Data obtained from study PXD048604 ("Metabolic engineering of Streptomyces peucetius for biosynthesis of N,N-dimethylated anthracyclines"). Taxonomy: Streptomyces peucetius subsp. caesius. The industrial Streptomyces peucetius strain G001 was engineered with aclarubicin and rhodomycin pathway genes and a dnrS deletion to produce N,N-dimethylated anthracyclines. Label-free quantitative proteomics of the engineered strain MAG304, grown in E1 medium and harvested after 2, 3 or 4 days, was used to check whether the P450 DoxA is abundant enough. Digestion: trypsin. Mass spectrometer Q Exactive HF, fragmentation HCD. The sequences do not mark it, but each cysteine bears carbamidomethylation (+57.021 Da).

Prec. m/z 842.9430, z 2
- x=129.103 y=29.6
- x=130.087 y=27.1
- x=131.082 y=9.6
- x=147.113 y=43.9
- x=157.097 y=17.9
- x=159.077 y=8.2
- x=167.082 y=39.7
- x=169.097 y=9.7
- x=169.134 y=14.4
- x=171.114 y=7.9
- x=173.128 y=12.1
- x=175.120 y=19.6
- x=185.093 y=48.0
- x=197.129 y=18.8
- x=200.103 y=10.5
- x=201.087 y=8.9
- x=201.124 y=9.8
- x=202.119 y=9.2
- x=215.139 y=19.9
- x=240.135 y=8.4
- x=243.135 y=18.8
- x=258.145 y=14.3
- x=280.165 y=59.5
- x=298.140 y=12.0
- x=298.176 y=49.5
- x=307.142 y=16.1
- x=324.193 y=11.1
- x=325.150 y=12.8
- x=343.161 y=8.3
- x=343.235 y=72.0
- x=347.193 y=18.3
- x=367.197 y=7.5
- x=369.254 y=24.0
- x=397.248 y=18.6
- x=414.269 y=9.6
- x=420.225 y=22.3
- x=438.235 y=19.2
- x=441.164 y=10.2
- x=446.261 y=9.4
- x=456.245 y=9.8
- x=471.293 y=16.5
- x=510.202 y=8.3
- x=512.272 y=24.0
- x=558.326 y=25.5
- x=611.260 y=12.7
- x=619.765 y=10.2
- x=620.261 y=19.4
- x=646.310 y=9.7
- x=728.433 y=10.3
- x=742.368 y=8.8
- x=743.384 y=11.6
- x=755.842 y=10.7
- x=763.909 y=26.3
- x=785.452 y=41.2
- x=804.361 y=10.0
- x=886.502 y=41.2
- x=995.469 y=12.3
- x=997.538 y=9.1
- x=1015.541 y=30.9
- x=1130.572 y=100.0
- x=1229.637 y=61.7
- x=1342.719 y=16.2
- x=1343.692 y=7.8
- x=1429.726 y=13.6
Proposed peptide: SAPSLVDETGGLSGAPVK (near certain, 99%)
Share of listed intensity explained: 74%
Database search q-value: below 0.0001
Measured neutral mass: 1683.871 Da
Residues the ladder does not order: S1-A2, P3-S4, G11-L12, P16-V17
Ions assigned:
- x=129.103 y=29.6 [y1-H2O]
- x=130.087 y=27.1 [y1-NH3]
- x=131.082 y=9.6 [a2]
- x=147.113 y=43.9 [y1]
- x=157.097 y=17.9 [internal PS-CO]
- x=159.077 y=8.2 [b2]
- x=167.082 y=39.7 [internal PS-H2O]
- x=169.097 y=9.7 [internal AP]
- x=169.134 y=14.4 [internal PV-CO]
- x=171.114 y=7.9 [internal GL]
- x=173.128 y=12.1 [internal SL-CO]
- x=175.120 y=19.6 [?]
- x=185.093 y=48.0 [internal PS]
- x=197.129 y=18.8 [internal PV]
- x=200.103 y=10.5 [?]
- x=201.087 y=8.9 [?]
- x=201.124 y=9.8 [internal SL]
- x=202.119 y=9.2 [?]
- x=215.139 y=19.9 [?]
- x=240.135 y=8.4 [internal GLS-H2O]
- x=243.135 y=18.8 [?]
- x=258.145 y=14.3 [internal GLS]
- x=280.165 y=59.5 [internal PSL-H2O]
- x=298.140 y=12.0 [?]
- x=298.176 y=49.5 [internal PSL]
- x=307.142 y=16.1 [?]
- x=324.193 y=11.1 [?]
- x=325.150 y=12.8 [b4-H2O]
- x=343.161 y=8.3 [b4]
- x=343.235 y=72.0 [y3]
- x=347.193 y=18.3 [?]
- x=367.197 y=7.5 [?]
- x=369.254 y=24.0 [?]
- x=397.248 y=18.6 [y4-NH3]
- x=414.269 y=9.6 [y4]
- x=420.225 y=22.3 [?]
- x=438.235 y=19.2 [b5-H2O]
- x=441.164 y=10.2 [?]
- x=446.261 y=9.4 [?]
- x=456.245 y=9.8 [b5]
- x=471.293 y=16.5 [y5]
- x=510.202 y=8.3 [?]
- x=512.272 y=24.0 [internal PSLVD]
- x=558.326 y=25.5 [y6]
- x=611.260 y=12.7 [?]
- x=619.765 y=10.2 [?]
- x=620.261 y=19.4 [?]
- x=646.310 y=9.7 [?]
- x=728.433 y=10.3 [y8]
- x=742.368 y=8.8 [?]
- x=743.384 y=11.6 [?]
- x=755.842 y=10.7 [?]
- x=763.909 y=26.3 [y16^2+]
- x=785.452 y=41.2 [y9]
- x=804.361 y=10.0 [?]
- x=886.502 y=41.2 [y10]
- x=995.469 y=12.3 [?]
- x=997.538 y=9.1 [y11-H2O]
- x=1015.541 y=30.9 [y11]
- x=1130.572 y=100.0 [y12]
- x=1229.637 y=61.7 [y13]
- x=1342.719 y=16.2 [y14]
- x=1343.692 y=7.8 [?]
- x=1429.726 y=13.6 [?]